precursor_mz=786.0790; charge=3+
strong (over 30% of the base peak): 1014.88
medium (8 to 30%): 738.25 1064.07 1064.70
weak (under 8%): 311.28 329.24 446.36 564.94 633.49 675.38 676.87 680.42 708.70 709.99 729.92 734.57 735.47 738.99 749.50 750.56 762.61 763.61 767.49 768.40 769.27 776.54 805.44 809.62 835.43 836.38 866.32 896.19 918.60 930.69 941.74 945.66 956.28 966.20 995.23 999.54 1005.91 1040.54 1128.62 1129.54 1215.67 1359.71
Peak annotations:
  918.60 y8
  966.20 y18++
  1014.88 y19++
  676.87 y19+++
  1064.07 y20++
  709.99 y20+++
  329.24 b3
Assignment: TKVPAEISDALEAIKDNDEAVK
Chance of being right: 0.90
Formula: C101H170N26O38 | Theoretical neutral mass: 2355.2169 Da | Matched intensity: 56% | Backbone bonds with an ion: 4 of 21 | From protein: methylenetetrahydrofolate reductase (NADH) (CHLRE_10g433600v5, A0A2K3DA10) | Position in protein: 239-260 | Species: Chlamydomonas reinhardtii | Neutral mass: 2355.215 Da | Residues whose order the peaks leave open: T1-K2, A5-I14, K15-K22

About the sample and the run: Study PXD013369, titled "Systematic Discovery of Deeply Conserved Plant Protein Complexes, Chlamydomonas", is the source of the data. Organism of origin: Chlamydomonas reinhardtii. Conditions of this sample: run type: fraction series; material: whole cells; fraction: 50. The digestion used trypsin. The spectra were recorded with CID fragmentation. Low-resolution MS/MS; allow 0.5 m/z on fragment masses.